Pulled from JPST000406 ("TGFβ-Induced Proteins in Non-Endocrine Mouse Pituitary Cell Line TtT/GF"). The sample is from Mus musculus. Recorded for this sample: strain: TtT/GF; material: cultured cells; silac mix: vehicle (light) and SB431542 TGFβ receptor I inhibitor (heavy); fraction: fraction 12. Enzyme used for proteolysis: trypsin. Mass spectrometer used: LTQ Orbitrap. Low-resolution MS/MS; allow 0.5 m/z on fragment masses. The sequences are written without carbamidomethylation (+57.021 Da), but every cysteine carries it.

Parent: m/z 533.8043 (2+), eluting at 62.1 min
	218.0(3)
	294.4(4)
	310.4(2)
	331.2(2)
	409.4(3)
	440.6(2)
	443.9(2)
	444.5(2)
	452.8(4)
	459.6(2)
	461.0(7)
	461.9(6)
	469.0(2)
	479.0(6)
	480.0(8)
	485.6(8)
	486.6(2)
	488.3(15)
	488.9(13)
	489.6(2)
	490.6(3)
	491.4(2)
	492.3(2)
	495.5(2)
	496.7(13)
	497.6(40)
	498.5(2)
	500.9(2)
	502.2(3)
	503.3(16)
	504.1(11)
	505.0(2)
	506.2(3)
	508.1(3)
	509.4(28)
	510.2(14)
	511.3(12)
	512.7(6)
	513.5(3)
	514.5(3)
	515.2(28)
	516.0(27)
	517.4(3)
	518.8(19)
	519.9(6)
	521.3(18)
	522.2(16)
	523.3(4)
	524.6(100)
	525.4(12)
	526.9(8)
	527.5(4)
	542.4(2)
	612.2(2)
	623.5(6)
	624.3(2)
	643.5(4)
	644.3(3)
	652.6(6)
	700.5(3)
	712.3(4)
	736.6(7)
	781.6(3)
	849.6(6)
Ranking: {"GCILTLVER[Label:13C(6)]": "99%"}
Modified residues: a heavy SILAC label on R9
Cleavages seen: 5 of 8
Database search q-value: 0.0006
Source protein: Eukaryotic translation initiation factor 3 subunit C (Eif3c, Q8R1B4)
Protein positions: 440-448
Organism: Mus musculus
Order not fixed by the main ion series: G1-C2, T5-L6, E8-R9
Fragment ions:
218.0  b2
310.4  y2
331.2  b3
409.4  y3
524.6  precursor-H2O 2+
623.5  y5
624.3  y5 M+1
736.6  y6
849.6  y7